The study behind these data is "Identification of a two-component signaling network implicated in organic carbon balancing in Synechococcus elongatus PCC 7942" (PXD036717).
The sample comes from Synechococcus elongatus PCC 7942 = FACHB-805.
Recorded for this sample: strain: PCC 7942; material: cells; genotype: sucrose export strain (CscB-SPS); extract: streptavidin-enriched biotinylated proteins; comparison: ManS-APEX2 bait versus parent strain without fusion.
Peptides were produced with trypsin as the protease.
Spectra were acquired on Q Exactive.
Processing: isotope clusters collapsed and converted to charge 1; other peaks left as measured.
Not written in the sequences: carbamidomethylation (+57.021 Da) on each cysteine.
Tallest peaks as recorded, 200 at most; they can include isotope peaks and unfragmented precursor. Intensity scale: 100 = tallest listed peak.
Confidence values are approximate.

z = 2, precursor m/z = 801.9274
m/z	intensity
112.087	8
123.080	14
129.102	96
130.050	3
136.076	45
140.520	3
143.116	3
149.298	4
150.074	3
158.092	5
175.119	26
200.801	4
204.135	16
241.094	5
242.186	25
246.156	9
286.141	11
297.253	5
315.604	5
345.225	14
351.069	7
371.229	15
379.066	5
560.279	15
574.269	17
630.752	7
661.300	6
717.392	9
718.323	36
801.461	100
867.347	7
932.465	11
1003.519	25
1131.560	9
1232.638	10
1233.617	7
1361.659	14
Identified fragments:
ion	m/z
y1 +R	175.12
y3 +AV	345.23
y7	717.39
y9 +NT	932.47
y10 +A	1003.52
y11 +Q	1131.56
y12 +T	1232.64
y13 +E	1361.66
b2 +LK	242.19
b3 +E	371.23
y1-NH3	158.09
internal DAV	286.14
imm(R-NH3)	112.09
Potential peptides:
- LKETQANTGLSDAVR | near certain
PTMs: none
Calculated monoisotopic mass: 1601.8373 Da
Intensity explained: 30%
Protein match: Acetyl-coenzyme A carboxylase carboxyl transferase subunit beta (accD, Q54776)
Position in protein: 101-115
Protein's organism: Synechococcus elongatus
Neutral mass: 1601.840 Da